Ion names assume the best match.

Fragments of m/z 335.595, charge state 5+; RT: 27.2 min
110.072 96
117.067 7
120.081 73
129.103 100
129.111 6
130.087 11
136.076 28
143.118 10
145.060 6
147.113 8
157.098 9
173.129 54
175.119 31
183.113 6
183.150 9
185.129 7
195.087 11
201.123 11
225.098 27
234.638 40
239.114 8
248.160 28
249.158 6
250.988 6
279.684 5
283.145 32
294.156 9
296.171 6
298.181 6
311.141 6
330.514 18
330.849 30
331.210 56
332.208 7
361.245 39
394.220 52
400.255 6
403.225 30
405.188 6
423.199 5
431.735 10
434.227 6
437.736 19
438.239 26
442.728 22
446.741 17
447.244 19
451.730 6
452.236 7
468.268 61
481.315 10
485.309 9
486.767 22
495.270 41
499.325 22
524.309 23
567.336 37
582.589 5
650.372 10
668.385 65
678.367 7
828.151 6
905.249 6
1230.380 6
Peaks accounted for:
imm. H: 110.072
a2: 117.067
int(GV-CO): 129.103
b2: 145.060
int(GV): 157.098
int(VT-CO): 173.129
y1: 175.119
int(VT-H2O): 183.113
int(HG): 195.087
int(VT): 201.123
int(SH): 225.098
y4++: 234.638
int(HT): 239.114
int(VHG): 294.156
y9+++: 330.514
y3: 331.210
y7-H2O++: 394.220
y7++: 403.225
int(PSHT): 423.199
y8-H2O++: 437.736
y8++: 446.741
y8++ isotope: 447.244
y4: 468.268
b5: 485.309
y9++: 495.270
y5: 567.336
y6-H2O: 650.372
y6: 668.385
Top hit: SGLKVTVPSHTVHGVR
ID confidence: 0.99
Modified residues: none; Matched intensity: 62%; Cleavages seen: 10 of 15; Protein's organism: Homo sapiens; Residues whose order the peaks leave open: S1-G2, L3-V5, T6-V7, G14-V15

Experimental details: Species: Homo sapiens. Fragmentation | HCD.